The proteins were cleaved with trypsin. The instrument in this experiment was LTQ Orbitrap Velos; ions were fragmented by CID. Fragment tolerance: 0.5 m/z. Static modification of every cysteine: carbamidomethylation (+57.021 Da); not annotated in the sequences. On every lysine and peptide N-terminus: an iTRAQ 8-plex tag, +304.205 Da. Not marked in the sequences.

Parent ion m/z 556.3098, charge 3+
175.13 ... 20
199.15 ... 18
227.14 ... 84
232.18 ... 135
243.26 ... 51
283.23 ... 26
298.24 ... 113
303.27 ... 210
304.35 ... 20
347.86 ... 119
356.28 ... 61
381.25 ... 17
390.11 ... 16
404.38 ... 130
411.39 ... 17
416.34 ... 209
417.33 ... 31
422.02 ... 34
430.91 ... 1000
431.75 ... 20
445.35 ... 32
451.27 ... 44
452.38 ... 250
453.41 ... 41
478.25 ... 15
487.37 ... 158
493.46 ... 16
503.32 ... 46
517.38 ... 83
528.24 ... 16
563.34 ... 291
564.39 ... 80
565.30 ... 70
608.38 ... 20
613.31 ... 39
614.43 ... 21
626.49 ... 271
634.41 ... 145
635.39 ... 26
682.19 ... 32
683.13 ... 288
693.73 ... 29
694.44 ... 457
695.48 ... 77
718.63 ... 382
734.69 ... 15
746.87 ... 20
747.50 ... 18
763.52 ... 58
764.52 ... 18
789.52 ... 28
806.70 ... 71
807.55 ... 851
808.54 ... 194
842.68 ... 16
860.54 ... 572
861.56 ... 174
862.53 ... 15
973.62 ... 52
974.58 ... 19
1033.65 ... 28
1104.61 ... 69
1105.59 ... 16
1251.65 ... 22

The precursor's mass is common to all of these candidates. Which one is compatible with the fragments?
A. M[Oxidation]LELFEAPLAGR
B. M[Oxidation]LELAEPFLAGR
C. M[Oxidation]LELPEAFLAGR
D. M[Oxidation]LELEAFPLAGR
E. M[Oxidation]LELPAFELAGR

Option C. b and y ions with a match: 14 for A, 17 for B, 19 for C, 14 for D and 15 for E.

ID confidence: very high, 99%
Interpreted peaks:
mz,ion
175.13,y1
232.18,y2
303.27,y3
347.86,b3^2+
404.38,b4^2+
416.34,y4
417.33,y4 M+1
430.91,y8^2+
452.38,b1
453.41,b1 M+1
487.37,y9^2+
517.38,b6^2+
563.34,y5
564.39,y5 M+1
608.38,y11^2+
626.49,b8^2+
634.41,y6
635.39,y6 M+1
683.13,b9^2+
694.44,b3
695.48,b3 M+1
718.63,b10^2+
763.52,y7
764.52,y7 M+1
789.52,b4-H2O
807.55,b4
808.54,b4 M+1
860.54,y8
861.56,y8 M+1
973.62,y9
974.58,y9 M+1
1033.65,b6
1104.61,b7
1105.59,b7 M+1
1251.65,b8